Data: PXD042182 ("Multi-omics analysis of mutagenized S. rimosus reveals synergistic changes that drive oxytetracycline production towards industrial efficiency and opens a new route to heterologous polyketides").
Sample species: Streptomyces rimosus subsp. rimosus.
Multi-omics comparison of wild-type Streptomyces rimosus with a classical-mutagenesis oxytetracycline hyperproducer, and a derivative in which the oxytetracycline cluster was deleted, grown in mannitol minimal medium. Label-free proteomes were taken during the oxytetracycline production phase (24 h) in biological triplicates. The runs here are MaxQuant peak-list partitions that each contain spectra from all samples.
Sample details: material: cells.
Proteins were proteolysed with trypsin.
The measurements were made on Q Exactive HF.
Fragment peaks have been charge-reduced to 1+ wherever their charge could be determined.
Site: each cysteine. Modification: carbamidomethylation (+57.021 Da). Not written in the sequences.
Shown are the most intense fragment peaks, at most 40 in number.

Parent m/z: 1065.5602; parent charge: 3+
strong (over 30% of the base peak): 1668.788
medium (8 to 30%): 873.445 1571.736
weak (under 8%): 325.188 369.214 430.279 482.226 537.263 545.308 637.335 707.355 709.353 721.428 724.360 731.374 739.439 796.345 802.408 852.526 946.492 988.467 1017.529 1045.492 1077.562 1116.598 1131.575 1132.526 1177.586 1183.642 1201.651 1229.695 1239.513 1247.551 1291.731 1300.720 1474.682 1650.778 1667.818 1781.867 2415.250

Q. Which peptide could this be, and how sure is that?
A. ALPTVASVLYDAVLLPPGGLDSGN(+0.98)AAADDAALR (secure)

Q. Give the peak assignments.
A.
325.188	internal PGGL
369.214	internal PTVA
430.279	y4
545.308	y5
721.428	b8-H2O
731.374	y7
739.439	b8
802.408	y8
852.526	b9
873.445	y9
988.467	y10
1045.492	y11
1132.526	y12
1183.642	b12-H2O
1201.651	b12
1247.551	y13
1300.720	b13
1474.682	y16
1571.736	y17
1650.778	y18-H2O
1668.788	y18
1781.867	y19

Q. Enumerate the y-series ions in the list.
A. y4, y5, y7, y8, y9, y10, y11, y12, y13, y16, y17, y18 and y19.

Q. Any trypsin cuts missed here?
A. No.

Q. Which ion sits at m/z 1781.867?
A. Identity of m/z 1781.867: y19 - the last 19 residues (LPPGGLDSGNAAADDAALR), charge 1+.

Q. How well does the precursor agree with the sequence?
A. The m/z should be 1065.5575 in theory, so the error is +2.5 ppm.